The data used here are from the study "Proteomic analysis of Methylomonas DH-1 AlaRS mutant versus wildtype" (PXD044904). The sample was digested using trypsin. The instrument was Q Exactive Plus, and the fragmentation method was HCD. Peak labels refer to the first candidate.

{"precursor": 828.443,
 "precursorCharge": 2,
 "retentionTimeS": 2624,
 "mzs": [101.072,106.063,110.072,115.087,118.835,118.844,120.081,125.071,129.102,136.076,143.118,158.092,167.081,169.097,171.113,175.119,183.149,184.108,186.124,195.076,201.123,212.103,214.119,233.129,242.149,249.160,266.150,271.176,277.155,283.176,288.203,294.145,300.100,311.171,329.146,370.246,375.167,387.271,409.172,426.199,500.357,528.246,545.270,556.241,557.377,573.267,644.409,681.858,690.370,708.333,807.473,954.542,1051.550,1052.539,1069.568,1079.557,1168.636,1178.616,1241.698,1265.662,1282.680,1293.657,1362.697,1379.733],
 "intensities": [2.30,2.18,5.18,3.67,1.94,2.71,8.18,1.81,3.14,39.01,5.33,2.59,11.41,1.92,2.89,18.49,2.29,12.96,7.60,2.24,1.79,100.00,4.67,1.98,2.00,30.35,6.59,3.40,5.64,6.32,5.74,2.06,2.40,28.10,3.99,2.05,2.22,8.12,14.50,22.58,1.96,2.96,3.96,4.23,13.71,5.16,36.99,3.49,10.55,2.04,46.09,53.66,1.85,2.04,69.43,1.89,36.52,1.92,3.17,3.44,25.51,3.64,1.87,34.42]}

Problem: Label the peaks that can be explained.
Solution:
m/z 175.12: y1
m/z 288.20: y2
m/z 387.27: y3
m/z 500.36: y4
m/z 557.38: y5
m/z 644.41: y6
m/z 807.47: y7
m/z 954.54: y8
m/z 1069.57: y9
m/z 1168.64: y10
m/z 1282.68: y11
m/z 1379.73: y12
m/z 690.37: y12^2
m/z 277.16: b2
m/z 158.09: y1-NH3
m/z 271.18: y2-NH3
m/z 370.25: y3-NH3
m/z 1051.55: y9-H2O
m/z 1052.54: y9-NH3
m/z 1265.66: y11-NH3
m/z 1362.70: y12-NH3
m/z 681.86: y12-NH3^2
m/z 249.16: a2
m/z 143.12: internal GI-CO
m/z 171.11: internal GI
m/z 184.11: internal PN-CO
m/z 186.12: internal NV-CO
m/z 212.10: internal PN
m/z 214.12: internal NV
m/z 311.17: internal PNV
m/z 329.15: internal NVD
m/z 375.17: internal YPN
m/z 426.20: internal PNVD
m/z 573.27: internal PNVDF
m/z 120.08: imm F
m/z 136.08: imm Y

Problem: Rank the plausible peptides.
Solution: LYPNVDFYSGIVLR
ID confidence: near certain, 99%
Could also be: -

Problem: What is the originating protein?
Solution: Citrate synthase (EDE11_101269, A0ABY2CW05, Methylomonas methanica), residues 361 to 374 (other genes whose proteins hold it: 2).